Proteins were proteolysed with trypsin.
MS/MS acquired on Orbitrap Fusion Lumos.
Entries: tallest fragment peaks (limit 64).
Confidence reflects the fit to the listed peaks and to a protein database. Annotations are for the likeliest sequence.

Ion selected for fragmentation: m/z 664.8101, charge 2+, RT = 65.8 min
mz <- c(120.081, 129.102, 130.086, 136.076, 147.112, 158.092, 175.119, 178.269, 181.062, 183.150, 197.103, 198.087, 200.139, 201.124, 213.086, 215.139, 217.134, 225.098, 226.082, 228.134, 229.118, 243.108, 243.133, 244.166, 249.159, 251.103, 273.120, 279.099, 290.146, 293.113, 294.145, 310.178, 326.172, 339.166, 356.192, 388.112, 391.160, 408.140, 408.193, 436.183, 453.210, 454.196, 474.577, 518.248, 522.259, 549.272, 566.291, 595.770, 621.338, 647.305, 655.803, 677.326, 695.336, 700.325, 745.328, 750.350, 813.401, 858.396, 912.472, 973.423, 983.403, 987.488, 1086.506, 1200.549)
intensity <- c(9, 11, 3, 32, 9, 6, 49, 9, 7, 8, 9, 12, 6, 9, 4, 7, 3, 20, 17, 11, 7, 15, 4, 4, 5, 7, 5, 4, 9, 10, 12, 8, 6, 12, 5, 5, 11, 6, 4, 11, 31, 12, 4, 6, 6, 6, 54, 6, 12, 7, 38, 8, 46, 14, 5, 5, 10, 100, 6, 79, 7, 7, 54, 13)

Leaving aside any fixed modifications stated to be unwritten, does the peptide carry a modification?
No reportable modification.

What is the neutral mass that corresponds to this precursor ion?
Computed: 1327.606 Da. Method: (m/z − 1.00728) × 2.

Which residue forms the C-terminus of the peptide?
That is arginine (R).

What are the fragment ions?
136.076: immonium Y | 158.092: y1-NH3 | 175.119: y1 | 200.139: internal NL-CO | 201.124: internal LD-CO | 215.139: internal EL-CO | 225.098: b2-H2O | 226.082: b2-NH3 | 228.134: internal NL | 229.118: internal LD | 243.108: b2 | 243.133: internal EL | 251.103: internal DY-CO | 273.120: y2-NH3 | 279.099: internal DY | 290.146: y2 | 293.113: internal YE | 339.166: b3-NH3 | 356.192: b3 | 408.140: internal DYE | 436.183: y3-NH3 | 453.210: y3 | 454.196: b4-NH3 | 566.291: y4 | 655.803: precursor-H2O++ | 677.326: y5-H2O | 695.336: y5 | 858.396: y6 | 973.423: y7 | 1086.506: y8 | 1200.549: y9

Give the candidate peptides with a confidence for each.
* QNLDYELYDR (99%)